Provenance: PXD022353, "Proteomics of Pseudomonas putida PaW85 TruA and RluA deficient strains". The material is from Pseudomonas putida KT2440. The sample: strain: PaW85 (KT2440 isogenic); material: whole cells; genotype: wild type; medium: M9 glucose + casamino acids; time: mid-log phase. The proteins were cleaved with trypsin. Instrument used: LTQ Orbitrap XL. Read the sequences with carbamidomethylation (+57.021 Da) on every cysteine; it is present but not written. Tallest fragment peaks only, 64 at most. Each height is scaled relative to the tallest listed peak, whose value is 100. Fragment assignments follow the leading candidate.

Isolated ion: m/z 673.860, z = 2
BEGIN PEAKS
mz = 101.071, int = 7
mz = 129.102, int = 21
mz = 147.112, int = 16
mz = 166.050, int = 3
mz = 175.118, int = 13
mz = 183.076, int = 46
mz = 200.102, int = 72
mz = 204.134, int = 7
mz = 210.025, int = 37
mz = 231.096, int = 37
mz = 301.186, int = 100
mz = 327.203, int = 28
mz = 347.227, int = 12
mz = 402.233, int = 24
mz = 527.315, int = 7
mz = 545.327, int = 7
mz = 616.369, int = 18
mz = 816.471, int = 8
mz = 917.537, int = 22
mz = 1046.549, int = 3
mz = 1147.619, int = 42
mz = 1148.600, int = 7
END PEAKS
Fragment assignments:
* 147.112 = y1 +K
* 204.134 = y2 +G
* 301.186 = y3 +P
* 402.233 = y4 +T
* 616.369 = y6 +TL
* 917.537 = y9 +TSI
* 1147.619 = y11 +TE
* 200.102 = b2 +AQ
* 129.102 = y1-H2O
* 183.076 = b2-NH3
* 231.096 = internal-TE
* 101.071 = imm Q
Best hit: AQTETSITLTPGK
Posterior probability: 99%
Formula: C57H99N15O22 | Theoretical neutral mass: 1345.7089 Da | Share of listed intensity explained: 77% | Bonds covered: 7 of 12 | Protein's organism: Pseudomonas putida | Measured neutral mass: 1345.705 Da